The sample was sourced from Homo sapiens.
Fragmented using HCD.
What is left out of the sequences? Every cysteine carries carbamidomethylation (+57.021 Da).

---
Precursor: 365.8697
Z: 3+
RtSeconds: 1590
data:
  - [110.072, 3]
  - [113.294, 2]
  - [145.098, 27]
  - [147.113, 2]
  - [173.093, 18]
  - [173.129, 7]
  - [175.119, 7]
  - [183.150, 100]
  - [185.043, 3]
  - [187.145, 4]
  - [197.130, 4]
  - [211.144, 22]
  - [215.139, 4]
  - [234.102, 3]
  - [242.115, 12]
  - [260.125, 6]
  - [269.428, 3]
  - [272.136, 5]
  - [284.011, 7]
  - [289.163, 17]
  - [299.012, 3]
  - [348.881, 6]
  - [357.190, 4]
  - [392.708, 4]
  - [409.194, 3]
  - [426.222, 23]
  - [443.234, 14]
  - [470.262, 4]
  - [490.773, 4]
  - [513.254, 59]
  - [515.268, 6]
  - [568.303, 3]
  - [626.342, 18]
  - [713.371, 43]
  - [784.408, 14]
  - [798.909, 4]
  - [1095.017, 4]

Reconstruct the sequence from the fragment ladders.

Given a precursor m/z of 365.8697 and a charge of 3+, the neutral mass equals 1094.587 Da.

Stepping through the y ions from the C-terminus, beginning from water plus a proton (19.018):
y1 175.119: +156.101 = R
y2 289.163: +114.044 = N
y3 426.222: +137.059 = H
y4 513.254: +87.032 = S
y5 626.342: +113.088 = L/I
y6 713.371: +87.029 = S
y7 784.408: +71.037 = A
Subtract the last y ion from the whole peptide (MH+): 311.19 = an unread stretch

b ladder (N-terminus first), start = proton (1.007):
b2 211.144: +210.137 = a gap that could be L/I + P
b ion 470.262: +259.118 = a gap that could be C(+57.02) + V, or K + M, or M + Q

From b 211.144, y 784.408 and the neutral mass: 101.05 = T

Combined: (210.137 Da)TASLSHNR. These steps give only the mass of each gap. L is written for L/I.

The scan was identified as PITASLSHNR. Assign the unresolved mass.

PI accounts for the 210.137 gap (calc. 210.137).
The whole peptide comes to 1094.583 Da, against 1094.587 measured.

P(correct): 99%
Annotation: 110.072 (imm. H) | 145.098 (TA-CO internal) | 173.093 (TA internal) | 175.119 (y1) | 183.150 (a2) | 187.145 (IT-CO internal) | 197.130 (IT-H2O internal) | 211.144 (b2) | 215.139 (IT internal) | 242.115 (TAS-H2O internal) | 260.125 (TAS internal) | 272.136 (y2-NH3) | 289.163 (y2) | 357.190 (y6²⁺) | 392.708 (y7²⁺) | 409.194 (y3-NH3) | 426.222 (y3) | 443.234 (y8²⁺) | 470.262 (b5) | 490.773 (y9-H2O²⁺) | 513.254 (y4) | 626.342 (y5) | 713.371 (y6) | 784.408 (y7)